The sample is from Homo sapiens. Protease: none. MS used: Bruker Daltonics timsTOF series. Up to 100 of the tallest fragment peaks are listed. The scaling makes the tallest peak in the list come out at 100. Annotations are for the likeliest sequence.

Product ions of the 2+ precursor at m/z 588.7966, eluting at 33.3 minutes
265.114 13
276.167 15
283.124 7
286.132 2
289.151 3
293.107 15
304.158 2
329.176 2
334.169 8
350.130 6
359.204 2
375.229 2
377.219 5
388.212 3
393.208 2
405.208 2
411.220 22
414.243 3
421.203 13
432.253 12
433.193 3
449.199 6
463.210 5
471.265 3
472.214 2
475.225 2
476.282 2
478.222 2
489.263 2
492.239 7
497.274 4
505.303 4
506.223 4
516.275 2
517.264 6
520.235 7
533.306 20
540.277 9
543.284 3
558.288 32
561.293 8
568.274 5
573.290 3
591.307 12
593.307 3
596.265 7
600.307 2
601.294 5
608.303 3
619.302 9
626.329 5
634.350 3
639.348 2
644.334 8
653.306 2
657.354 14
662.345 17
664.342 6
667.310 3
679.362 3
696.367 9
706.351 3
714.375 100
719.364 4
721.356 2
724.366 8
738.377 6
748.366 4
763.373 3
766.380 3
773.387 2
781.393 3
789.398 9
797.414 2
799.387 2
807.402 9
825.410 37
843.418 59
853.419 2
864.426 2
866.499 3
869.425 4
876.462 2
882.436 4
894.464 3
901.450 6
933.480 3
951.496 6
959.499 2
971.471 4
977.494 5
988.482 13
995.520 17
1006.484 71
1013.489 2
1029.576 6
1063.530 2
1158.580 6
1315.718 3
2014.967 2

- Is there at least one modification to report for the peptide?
  No modifications to list.

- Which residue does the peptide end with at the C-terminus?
  Tyrosine, Y.

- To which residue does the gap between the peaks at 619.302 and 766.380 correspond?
  Spacing 147.078 -> phenylalanine (F), residue mass 147.068.

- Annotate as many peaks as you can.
  - y2, 283.124
- y3, 411.220
- y4, 558.288
- y5, 657.354
- y5++, 329.176
- y6, 714.375
- y7, 843.418
- y8, 1006.484
- b3, 334.169
- b4, 463.210
- b5, 520.235
- b6, 619.302
- b7, 766.380
- b8, 894.464
- b9, 995.520
- y2-H2O, 265.114
- y3-H2O, 393.208
- y4-H2O, 540.277
- y5-H2O, 639.348
- y6-H2O, 696.367
- y7-H2O, 825.410
- y8-H2O, 988.482
- b6-H2O, 601.294
- b7-H2O, 748.366
- b8-H2O, 876.462
- b9-H2O, 977.494
- a5, 492.239
- a6, 591.307
- a7, 738.377
- internal-FK, 276.167
- internal-EGV, 286.132
- internal-YE, 293.107
- internal-GVF, 304.158
- internal-YEG, 350.130
- internal-FKT-H2O, 359.204
- internal-VFK, 375.229
- internal-FKT, 377.219
- internal-GVFK, 432.253
- internal-YEGV, 449.199
- internal-VFKT, 476.282

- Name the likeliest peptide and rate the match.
  GIYEGVFKTY (0.99)

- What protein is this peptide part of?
  Ataxin-2 (ATXN2, Q99700), residues 288 to 297.

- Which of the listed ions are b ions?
  b3, b4, b5, b6, b7, b8 and b9.